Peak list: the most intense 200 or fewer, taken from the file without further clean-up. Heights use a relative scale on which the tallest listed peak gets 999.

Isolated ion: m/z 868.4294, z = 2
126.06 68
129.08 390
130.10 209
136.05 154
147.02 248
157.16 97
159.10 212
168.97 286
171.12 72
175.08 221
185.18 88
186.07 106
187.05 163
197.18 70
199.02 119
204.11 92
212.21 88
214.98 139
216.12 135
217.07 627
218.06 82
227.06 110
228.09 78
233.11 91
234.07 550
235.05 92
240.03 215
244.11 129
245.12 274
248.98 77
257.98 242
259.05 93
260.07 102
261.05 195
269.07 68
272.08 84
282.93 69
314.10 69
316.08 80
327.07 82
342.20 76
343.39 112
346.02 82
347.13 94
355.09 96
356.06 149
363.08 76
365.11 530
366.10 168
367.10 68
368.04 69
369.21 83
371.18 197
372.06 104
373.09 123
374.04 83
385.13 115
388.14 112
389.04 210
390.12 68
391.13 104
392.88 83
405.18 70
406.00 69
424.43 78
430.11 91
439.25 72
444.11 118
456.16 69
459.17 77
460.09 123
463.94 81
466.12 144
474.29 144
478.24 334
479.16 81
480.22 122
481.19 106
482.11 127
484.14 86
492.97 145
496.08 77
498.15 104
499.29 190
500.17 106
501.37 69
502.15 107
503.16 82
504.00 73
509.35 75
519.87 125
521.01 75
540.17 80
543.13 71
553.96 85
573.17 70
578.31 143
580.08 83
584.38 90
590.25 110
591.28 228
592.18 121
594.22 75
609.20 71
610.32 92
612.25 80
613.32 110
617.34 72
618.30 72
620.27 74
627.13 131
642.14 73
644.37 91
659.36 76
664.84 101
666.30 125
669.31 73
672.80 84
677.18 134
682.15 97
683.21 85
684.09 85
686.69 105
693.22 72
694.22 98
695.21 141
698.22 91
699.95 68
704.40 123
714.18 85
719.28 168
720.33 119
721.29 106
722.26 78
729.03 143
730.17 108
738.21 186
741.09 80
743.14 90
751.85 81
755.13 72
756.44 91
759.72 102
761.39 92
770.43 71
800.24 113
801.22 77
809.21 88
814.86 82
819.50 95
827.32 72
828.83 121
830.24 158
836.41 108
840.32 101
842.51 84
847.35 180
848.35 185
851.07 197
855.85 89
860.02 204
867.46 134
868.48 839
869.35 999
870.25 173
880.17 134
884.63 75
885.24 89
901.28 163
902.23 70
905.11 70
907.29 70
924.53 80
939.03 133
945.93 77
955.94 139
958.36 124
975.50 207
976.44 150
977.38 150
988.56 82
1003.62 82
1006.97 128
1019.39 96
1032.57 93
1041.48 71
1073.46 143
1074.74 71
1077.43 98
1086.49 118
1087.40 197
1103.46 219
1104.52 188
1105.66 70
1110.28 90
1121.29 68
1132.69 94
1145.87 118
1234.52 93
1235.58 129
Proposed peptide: LMEQMQQQQLLMSK - 99%
PTMs: none
Calculated mass: 1734.8467 Da
Backbone bonds with an ion: 11 of 13
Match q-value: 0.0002
From protein: Kinesin-like protein Klp61F (Klp61F, P46863)
Location: 629-642
Observed mass: 1734.844 Da
Order taken from the database: L1-M2, E3-Q4
Labelled peaks:
* 147.02 = y1
* 234.07 = y2
* 365.11 = y3
* 478.24 = y4
* 591.28 = y5
* 719.28 = y6
* 847.35 = y7
* 975.50 = y8
* 1103.46 = y9
* 1234.52 = y10
* 245.12 = b2
* 502.15 = b4
* 129.08 = y1-H2O
* 227.06 = b2-H2O
* 356.06 = b3-H2O
* 484.14 = b4-H2O
* 217.07 = a2
* 366.10 = y3 13C
* 479.16 = y4 13C
* 976.44 = y8 13C
* 1104.52 = y9 13C

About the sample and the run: Species listed for the study: Drosophila melanogaster and Homo sapiens. The sample: strain: S2. Enzymatic digestion was performed using trypsin. Measurements were performed with Orbitrap Fusion as the instrument. MS2 resolution: low (0.5 m/z tolerance).